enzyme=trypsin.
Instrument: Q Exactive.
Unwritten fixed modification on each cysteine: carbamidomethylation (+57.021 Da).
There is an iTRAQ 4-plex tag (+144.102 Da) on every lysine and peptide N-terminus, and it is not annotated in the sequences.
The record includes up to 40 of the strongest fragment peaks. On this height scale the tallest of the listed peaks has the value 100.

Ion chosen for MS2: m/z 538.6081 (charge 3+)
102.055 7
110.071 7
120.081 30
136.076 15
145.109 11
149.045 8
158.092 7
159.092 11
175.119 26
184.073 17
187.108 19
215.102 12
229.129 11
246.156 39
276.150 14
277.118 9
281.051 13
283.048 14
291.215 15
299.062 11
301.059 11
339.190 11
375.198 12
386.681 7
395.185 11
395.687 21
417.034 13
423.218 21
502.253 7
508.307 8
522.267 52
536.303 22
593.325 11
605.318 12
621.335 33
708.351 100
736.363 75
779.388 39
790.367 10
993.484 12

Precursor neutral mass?
That works out to 1612.802 Da: (m/z − 1.00728) × 3.

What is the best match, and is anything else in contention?
  MFLGDAVDVFEAR - 99%

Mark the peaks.
102.055 E immonium
120.081 F immonium
145.109 whole tag
158.092 y_1-17
175.119 y_1
187.108 internal VD-28
215.102 internal VD
229.129 y_2-17
246.156 y_2
276.150 b_1
277.118 internal FE
375.198 y_3
423.218 b_2
508.307 a_3
522.267 y_4
536.303 b_3
593.325 b_4
621.335 y_5
708.351 b_5
736.363 y_6
779.388 b_6
993.484 b_8

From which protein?
Nucleoporin p58/p45 (Nup58, Q8R332), residues 411 to 423; number of other genes with the same peptide: 2.